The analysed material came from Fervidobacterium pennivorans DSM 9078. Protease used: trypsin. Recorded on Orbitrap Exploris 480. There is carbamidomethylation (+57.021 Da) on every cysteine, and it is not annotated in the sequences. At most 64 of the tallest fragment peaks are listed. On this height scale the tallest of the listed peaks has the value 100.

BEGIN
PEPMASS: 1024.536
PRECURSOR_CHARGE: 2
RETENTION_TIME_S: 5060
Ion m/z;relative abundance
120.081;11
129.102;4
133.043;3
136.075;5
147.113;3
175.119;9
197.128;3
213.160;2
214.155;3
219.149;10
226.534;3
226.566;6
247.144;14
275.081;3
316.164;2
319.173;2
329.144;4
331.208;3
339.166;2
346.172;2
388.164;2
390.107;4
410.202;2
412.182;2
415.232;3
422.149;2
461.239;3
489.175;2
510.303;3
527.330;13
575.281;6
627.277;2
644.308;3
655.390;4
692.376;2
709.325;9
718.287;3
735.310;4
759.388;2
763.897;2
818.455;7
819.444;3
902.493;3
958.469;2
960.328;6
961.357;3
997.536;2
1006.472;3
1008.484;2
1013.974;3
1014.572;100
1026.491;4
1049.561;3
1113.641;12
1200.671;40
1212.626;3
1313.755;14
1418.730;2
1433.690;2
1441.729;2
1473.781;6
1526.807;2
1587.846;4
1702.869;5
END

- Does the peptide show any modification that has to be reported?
  No, nothing to report.

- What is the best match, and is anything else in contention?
  FVVDNCISVPVYQPVGVR
Estimated confidence: confident, 99%

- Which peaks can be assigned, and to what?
  175.119 = y1 | 331.208 = y3 | 527.330 = y5 | 655.390 = y6 | 818.455 = y7 | 1014.572 = y9 | 1113.641 = y10 | 1200.671 = y11 | 1313.755 = y12 | 1473.781 = y13 | 1702.869 = y15 | 247.144 = b2 | 461.239 = b4 | 575.281 = b5 | 735.310 = b6 | 510.303 = y5-NH3 | 718.287 = b6-NH3 | 219.149 = a2 | 197.128 = VP internal | 275.081 = NC internal | 329.144 = VDN internal | 388.164 = NCI internal | 390.107 = DNC internal | 489.175 = VDNC internal | 120.081 = Imm-F | 133.043 = Imm-C(cam) | 136.075 = Imm-Y

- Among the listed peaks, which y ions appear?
  y1, y3, y5, y6, y7, y9, y10, y11, y12, y13 and y15.